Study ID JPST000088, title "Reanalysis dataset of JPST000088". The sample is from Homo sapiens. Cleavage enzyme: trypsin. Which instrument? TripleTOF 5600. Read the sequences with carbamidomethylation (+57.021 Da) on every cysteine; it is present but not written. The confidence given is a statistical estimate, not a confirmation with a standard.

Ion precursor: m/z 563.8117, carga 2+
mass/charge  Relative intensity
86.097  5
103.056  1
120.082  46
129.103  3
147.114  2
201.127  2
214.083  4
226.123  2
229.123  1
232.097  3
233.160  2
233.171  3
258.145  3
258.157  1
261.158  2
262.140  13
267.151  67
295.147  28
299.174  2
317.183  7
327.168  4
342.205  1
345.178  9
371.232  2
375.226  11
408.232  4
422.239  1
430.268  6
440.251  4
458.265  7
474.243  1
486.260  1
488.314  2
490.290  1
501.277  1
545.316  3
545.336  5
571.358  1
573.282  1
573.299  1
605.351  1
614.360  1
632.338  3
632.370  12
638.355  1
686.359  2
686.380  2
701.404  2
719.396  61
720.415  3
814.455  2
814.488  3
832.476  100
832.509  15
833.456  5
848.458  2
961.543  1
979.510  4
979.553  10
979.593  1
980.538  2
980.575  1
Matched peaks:
| m/z | ion |
|---|---|
| 147.11 | y(1) +K |
| 262.14 | y(2) +D |
| 375.23 | y(3) +I |
| 488.31 | y(4) +L |
| 545.34 | y(5) +G |
| 632.37 | y(6) +S |
| 719.40 | y(7) +S |
| 832.48 | y(8) +L |
| 979.55 | y(9) +F |
| 490.29 | y(9)^2 |
| 295.15 | b(2) +FF |
| 408.23 | b(3) +L |
| 129.10 | y(1)-H2O |
| 614.36 | y(6)-H2O |
| 814.49 | y(8)-H2O |
| 961.54 | y(9)-H2O |
| 267.15 | a(2) |
| 201.13 | internal LS |
| 214.08 | internal SSG-H2O |
| 232.10 | internal SSG |
| 342.21 | internal LID |
| 345.18 | internal LSSG |
| 371.23 | internal SGLI |
| 86.10 | imm L/I |
| 120.08 | imm F |
Candidate peptides:
#1 FFLSSGLIDK (99%)
Share of listed intensity explained: 79%
Source protein: Transmembrane protein 43 (TMEM43, Q9BTV4)
Location: 190-199